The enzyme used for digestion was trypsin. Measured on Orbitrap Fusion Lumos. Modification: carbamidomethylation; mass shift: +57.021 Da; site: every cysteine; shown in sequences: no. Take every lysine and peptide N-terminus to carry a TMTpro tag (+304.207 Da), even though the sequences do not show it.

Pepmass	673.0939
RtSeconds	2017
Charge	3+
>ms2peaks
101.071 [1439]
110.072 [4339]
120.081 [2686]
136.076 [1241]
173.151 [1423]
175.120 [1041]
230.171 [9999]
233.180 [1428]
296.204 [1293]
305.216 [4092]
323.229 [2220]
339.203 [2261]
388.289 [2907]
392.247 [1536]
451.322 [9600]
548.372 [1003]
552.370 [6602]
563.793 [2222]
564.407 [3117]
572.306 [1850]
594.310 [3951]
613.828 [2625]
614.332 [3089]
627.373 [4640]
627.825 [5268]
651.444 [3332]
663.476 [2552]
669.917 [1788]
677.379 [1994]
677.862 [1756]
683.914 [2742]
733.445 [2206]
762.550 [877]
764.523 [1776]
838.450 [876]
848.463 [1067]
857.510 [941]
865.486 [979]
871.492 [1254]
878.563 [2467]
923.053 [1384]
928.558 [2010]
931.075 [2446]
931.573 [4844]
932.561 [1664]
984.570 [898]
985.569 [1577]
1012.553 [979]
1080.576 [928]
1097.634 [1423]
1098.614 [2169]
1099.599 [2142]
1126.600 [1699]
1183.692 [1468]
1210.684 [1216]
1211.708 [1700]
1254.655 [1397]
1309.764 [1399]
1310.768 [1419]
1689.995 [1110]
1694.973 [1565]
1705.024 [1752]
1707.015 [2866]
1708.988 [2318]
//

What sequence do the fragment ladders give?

The precursor ion at m/z 673.0939 carries charge 3+, so its neutral mass is 2016.260 Da.

The y-ion series, read from the C-terminus, with a start of 19.018 (water plus a proton):
y1 451.322: +432.304 = K(+304.21)
y2 552.370: +101.048 = T
y3 651.444: +99.074 = V
y4 764.523: +113.079 = L/I
y5 878.563: +114.040 = N
The last y ion falls 1138.70 short of MH+, which corresponds to a gap, not read here

b series, N-terminal residue first, counted from a proton (1.007):
b1 392.247: +391.240 = S with the terminal +304.21
b3 594.310: +202.063 = tentatively A + M, or D + S, order unknown

Across the two ladders, b 594.310 to the complement of y 878.563: 545.40 = tentatively K(+304.21) + L/I, order unknown

Partial sequence: S<202.063><545.40>NLVTK. L stands for leucine or isoleucine, which have the same mass.

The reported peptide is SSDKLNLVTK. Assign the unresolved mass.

202.063: SD, 202.059 by calculation
545.40: K[+304.2071]L, 545.386 by calculation
The whole peptide comes to 2016.240 Da, against 2016.260 measured.

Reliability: highly likely
Peak annotations: 305.22 intact tag | 392.25 b_1+ | 451.32 y_1+ | 552.37 y_2+ | 594.31 b_3+ | 627.37 b_6++ | 651.44 y_3+ | 683.91 b_7++ | 733.45 b_8++ | 764.52 y_4+ | 878.56 y_5+